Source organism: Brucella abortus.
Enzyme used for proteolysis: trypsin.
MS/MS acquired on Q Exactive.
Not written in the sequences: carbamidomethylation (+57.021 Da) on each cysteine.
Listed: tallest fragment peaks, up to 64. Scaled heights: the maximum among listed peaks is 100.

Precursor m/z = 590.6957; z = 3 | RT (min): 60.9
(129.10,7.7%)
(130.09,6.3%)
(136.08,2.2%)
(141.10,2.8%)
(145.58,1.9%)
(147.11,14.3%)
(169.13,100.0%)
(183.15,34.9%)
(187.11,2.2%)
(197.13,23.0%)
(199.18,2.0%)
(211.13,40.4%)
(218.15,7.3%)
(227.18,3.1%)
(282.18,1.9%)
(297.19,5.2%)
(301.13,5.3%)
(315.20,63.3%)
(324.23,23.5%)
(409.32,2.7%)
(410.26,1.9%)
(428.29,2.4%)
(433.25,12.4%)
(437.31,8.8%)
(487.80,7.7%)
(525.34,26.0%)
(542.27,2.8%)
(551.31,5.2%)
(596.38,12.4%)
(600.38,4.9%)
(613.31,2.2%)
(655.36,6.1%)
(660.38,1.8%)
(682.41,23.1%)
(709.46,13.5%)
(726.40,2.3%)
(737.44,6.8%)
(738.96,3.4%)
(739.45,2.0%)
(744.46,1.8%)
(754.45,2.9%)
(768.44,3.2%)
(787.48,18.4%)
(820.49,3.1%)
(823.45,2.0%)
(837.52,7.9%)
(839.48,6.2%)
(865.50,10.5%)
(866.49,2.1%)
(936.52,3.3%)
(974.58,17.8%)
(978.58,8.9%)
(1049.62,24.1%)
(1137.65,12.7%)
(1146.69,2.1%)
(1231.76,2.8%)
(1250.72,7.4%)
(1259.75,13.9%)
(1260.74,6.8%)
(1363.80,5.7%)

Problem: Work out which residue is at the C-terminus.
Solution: K, that is, lysine.

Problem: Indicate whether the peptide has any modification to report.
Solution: Modifications to report: none.

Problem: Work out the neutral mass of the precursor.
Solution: (m/z − 1.00728) × 3 = 1769.065 Da.

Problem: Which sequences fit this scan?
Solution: PVPILLYHQIAPLPAK (near certain, 98%)

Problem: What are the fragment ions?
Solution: y1-H2O = 129.10 | y1-NH3 = 130.09 | Y immonium = 136.08 | y1 = 147.11 | a2 = 169.13 | b2 = 197.13 | int(IL-CO) = 199.18 | y2 = 218.15 | int(IL) = 227.18 | int(IAP) = 282.18 | y3-H2O = 297.19 | int(YH) = 301.13 | y3 = 315.20 | int(PIL) = 324.23 | y4 = 428.29 | int(PILL) = 437.31 | y9++ = 487.80 | y5 = 525.34 | int(LYHQ) = 542.27 | y6 = 596.38 | int(PILLY) = 600.38 | y12++ = 682.41 | y7 = 709.46 | y13++ = 738.96 | b14-NH3++ = 768.44 | y14++ = 787.48 | y8-NH3 = 820.49 | y8 = 837.52 | y9 = 974.58 | y10 = 1137.65 | y11 = 1250.72 | y12 = 1363.80

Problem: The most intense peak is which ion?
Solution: m/z 169.13 = a2; the first 2 residues (PV), charge 1+, minus CO.